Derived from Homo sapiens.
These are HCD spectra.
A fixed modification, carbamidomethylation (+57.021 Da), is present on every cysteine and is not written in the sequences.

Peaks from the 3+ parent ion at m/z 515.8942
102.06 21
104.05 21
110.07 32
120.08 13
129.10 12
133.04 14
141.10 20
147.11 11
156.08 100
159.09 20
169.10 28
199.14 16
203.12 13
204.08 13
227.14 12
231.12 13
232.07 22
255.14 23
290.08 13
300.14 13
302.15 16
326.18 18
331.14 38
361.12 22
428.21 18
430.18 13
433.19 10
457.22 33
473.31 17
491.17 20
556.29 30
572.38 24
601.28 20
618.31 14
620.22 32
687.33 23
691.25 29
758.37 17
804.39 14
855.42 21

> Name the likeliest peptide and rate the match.
CAVCEAPAMVMAVH
Certainty: 99%
Alternatives: -

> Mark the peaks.
y1 = 156.08, y2 = 255.14, y3 = 326.18, y4 = 457.22, y5 = 556.29, y6 = 687.33, y7 = 758.37, y8 = 855.42, y8^2 = 428.21, b2 = 232.07, b3 = 331.14, b4 = 491.17, b5 = 620.22, b6 = 691.25, a1 = 133.04, a2 = 204.08, AP-CO internal = 141.10, AP internal = 169.10, MV-CO internal = 203.12, MV internal = 231.12, CE internal = 290.08, PAM internal = 300.14, AMV internal = 302.15, CEA internal = 361.12, AMVM internal = 433.19, PAMVMA internal = 601.28, immonium E = 102.06, immonium M = 104.05, immonium H = 110.07

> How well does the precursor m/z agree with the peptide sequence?
m/z calculated: 515.8942. Resulting error: 0.0 ppm.